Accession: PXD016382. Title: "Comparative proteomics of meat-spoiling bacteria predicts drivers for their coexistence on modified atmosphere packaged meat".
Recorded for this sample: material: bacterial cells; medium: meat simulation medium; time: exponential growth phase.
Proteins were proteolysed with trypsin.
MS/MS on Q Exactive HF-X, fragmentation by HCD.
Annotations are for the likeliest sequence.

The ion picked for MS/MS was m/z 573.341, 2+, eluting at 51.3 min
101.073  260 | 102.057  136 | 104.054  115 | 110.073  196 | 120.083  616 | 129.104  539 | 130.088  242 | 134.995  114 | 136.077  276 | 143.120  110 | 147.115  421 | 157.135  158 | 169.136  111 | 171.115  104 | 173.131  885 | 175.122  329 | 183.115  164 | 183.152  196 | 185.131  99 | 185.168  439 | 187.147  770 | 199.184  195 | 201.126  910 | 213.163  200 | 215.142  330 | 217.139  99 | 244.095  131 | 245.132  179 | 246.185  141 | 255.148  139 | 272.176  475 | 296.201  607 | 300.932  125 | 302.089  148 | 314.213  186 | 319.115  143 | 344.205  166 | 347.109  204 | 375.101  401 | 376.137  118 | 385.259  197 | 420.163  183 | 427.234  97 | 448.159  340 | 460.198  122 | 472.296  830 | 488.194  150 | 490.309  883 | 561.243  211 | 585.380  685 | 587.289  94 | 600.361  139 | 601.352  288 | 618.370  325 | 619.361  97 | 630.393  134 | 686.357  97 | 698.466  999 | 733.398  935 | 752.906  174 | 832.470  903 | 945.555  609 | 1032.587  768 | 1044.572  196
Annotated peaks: 147.12 = y1 +K, 246.19 = y2 +V, 490.31 = y4 +PF, 618.37 = y5 +Q, 733.40 = y6 +D, 832.47 = y7 +V, 945.56 = y8 +L, 1032.59 = y9 +S, 201.13 = b2 +IS, 314.21 = b3 +L, 129.10 = y1-H2O, 130.09 = y1-NH3, 472.30 = y4-H2O, 183.12 = b2-H2O, 296.20 = b3-H2O, 173.13 = a2, 185.17 = int(LV-CO), 213.16 = int(LV), 244.10 = int(DQ), 245.13 = int(PF), 101.07 = imm(Q), 120.08 = imm(F)
First choice: ISLVDQPFVK
Confidence in the match: 99%
Alternatives: none close
Intensity explained: 54%
Cleavages seen: 8 of 9
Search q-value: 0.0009
Neutral mass: 1144.667 Da